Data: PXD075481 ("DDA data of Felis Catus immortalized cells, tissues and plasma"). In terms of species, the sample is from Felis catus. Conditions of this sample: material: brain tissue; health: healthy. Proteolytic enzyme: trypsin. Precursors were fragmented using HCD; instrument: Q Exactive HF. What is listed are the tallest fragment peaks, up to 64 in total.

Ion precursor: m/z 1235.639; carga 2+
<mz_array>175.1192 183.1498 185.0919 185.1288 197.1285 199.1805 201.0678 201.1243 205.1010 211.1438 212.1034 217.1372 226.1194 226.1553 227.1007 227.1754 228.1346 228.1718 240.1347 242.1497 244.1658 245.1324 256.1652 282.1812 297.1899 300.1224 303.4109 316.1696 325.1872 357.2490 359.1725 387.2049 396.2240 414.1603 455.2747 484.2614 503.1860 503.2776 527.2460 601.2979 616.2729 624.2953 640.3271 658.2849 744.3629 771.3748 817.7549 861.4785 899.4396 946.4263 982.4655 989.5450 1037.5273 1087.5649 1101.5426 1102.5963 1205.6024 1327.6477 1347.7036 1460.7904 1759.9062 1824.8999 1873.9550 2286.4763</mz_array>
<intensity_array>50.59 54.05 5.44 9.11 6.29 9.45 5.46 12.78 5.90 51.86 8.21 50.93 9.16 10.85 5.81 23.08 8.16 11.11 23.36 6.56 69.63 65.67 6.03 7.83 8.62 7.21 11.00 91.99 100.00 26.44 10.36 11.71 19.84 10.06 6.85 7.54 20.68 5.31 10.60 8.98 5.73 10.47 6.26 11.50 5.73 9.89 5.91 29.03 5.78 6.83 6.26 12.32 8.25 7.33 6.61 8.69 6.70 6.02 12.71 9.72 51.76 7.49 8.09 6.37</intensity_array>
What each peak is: a2 217.1372, y2-H2O 226.1553, AAP internal 240.1347, y2 244.1658, b2 245.1324, LAA internal 256.1652, API internal 282.1812, b3 316.1696, PIN internal 325.1872, y3 357.2490, INM internal 359.1725, b4 387.2049, APIN internal 396.2240, NPSD internal 414.1603, b5 484.2614, PSDIN internal 527.2460, PINPSD internal 624.2953, PSDINM internal 658.2849, y8 861.4785, y9 989.5450, y12 1347.7036, y13 1460.7904, y16 1759.9062, y17 1873.9550
Best match: MLAAPINPSDINMIQGNYGLLPK
Probability correct: 0.99
Modified residues: none | Formula: C110H180N28O32S2 | Monoisotopic mass: 2469.2760 Da | Cleavages seen: 12 of 22 | Protein match: Enoyl-[acyl-carrier-protein] reductase, mitochondrial (MECR, A0ABI8A2T1) | Residues: 77-99 | Order not fixed by the main ion series: M1-L2, P8-D10, N12-I14, G16-L20, P22-K23